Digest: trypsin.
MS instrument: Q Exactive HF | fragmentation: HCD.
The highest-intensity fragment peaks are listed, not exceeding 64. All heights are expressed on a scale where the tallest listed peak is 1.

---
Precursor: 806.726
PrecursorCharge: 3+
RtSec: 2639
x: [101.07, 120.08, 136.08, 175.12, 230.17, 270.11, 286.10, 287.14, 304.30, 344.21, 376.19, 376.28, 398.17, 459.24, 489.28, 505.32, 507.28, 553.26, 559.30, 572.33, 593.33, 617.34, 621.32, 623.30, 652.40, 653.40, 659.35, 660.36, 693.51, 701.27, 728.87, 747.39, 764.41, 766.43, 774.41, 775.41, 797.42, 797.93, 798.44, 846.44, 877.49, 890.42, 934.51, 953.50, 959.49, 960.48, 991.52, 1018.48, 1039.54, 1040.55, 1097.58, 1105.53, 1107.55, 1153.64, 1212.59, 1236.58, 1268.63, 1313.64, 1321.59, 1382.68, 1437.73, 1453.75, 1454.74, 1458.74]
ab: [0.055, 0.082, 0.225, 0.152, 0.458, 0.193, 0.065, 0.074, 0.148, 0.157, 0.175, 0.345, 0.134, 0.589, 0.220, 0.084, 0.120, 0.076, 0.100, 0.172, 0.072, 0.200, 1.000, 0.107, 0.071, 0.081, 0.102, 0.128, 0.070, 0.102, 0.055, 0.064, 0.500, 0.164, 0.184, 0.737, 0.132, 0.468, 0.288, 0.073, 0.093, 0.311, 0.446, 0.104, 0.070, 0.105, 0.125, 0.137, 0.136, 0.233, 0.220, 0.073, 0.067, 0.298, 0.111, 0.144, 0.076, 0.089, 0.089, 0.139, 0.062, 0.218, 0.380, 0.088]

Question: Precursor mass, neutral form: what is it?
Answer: 2417.156 Da, found by subtracting 1.00728 from the m/z and multiplying the difference by 3.

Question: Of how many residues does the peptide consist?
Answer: It has 19 residues.

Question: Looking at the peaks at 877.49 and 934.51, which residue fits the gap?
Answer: It works out to 57.02, which fits glycine (G) (residue mass 57.02).

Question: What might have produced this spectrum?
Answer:
#1 [TMT6plex]-NYNPGDQSTDYGIFQINSR (0.99)

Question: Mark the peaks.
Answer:
- 101.07: Q immonium
- 120.08: F immonium
- 136.08: Y immonium
- 175.12: y1
- 230.17: whole tag
- 270.11: int. PGD
- 344.21: b1
- 376.19: y3
- 398.17: int. PGDQ
- 459.24: y8-NH3++
- 489.28: y4
- 507.28: b2
- 593.33: a3
- 617.34: y5
- 621.32: b3
- 747.39: y6-NH3
- 764.41: y6
- 877.49: y7
- 890.42: b6
- 934.51: y8
- 1018.48: b7
- 1097.58: y9
- 1212.59: y10
- 1313.64: y11
- 1321.59: b10
- 1382.68: y12-H2O